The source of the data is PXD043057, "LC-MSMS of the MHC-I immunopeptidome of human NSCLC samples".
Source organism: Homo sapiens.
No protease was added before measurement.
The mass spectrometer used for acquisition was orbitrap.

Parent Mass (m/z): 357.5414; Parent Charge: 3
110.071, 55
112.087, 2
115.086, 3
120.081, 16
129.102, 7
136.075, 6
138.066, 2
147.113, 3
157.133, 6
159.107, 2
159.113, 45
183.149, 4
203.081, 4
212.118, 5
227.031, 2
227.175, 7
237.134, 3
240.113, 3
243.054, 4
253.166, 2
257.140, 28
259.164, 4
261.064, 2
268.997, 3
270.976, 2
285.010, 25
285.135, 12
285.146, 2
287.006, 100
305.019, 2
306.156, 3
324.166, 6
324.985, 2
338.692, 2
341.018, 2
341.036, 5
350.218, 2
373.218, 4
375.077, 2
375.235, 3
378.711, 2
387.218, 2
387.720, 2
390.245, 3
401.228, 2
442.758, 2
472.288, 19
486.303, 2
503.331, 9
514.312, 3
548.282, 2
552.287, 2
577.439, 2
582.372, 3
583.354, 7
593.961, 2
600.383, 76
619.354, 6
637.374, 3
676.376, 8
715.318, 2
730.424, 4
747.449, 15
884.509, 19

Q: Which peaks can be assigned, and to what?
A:
147.113  y1 +K
390.245  y3 +RS
503.331  y4 +L
600.383  y5 +P
747.449  y6 +F
884.509  y7 +H
442.758  y7(2+)
324.166  b3 +SVH
129.102  y1-H2O
373.218  y3-NH3
486.303  y4-NH3
582.372  y5-H2O
583.354  y5-NH3
730.424  y6-NH3
306.156  b3-H2O
159.113  a2
237.134  int(VH)
257.140  int(HF-CO)
285.135  int(HF)
514.312  int(FPLR)
110.071  immonium H
112.087  immonium R-NH3
120.081  immonium F

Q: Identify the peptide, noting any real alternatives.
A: SVHFPLRSK
Match probability: 99%

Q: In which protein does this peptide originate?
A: Bridge-like lipid transfer protein family member 1 (BLTP1, Q2LD37), residues 2078 to 2086.

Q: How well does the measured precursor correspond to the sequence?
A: Referenced to the computed m/z of 357.5417, the error is -0.8 ppm.